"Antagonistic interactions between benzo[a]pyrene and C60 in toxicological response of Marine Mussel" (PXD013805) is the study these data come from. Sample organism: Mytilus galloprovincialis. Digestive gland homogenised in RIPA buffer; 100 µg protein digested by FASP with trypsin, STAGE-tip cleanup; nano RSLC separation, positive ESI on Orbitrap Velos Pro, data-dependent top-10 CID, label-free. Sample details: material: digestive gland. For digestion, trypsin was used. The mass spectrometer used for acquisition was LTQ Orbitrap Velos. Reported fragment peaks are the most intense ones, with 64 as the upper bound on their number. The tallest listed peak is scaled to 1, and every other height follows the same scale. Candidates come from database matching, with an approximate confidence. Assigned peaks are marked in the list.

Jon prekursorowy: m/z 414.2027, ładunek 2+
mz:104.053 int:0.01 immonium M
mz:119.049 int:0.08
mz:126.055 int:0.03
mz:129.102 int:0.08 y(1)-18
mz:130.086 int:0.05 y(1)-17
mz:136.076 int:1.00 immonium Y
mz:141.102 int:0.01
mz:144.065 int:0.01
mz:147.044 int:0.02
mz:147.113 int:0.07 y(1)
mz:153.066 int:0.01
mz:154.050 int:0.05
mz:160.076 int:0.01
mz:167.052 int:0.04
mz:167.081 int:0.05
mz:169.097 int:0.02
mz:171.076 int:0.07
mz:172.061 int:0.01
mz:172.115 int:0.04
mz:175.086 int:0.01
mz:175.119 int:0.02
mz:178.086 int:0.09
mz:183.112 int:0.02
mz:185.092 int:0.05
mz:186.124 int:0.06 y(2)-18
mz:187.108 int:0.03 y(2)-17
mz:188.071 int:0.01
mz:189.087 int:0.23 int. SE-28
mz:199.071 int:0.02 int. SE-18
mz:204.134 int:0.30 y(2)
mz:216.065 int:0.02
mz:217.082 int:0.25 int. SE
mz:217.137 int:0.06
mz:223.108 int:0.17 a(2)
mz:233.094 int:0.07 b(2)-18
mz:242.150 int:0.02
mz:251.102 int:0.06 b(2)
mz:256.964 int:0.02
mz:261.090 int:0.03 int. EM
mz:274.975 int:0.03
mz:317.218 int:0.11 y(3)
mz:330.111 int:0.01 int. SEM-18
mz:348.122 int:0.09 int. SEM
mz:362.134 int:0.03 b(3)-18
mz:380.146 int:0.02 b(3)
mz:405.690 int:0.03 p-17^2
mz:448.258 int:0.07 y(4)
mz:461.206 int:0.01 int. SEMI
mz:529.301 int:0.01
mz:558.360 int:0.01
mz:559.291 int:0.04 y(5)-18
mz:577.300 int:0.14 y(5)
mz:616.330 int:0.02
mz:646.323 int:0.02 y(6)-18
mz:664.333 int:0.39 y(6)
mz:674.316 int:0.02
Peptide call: YSEMIGK - very high
Modified residues: none
Monoisotopic mass: 826.3895 Da
Mass error: +1.6 ppm
Backbone bonds with an ion: 6 of 6
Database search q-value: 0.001
Neutral mass: 826.391 Da
Residues the ladder does not order: none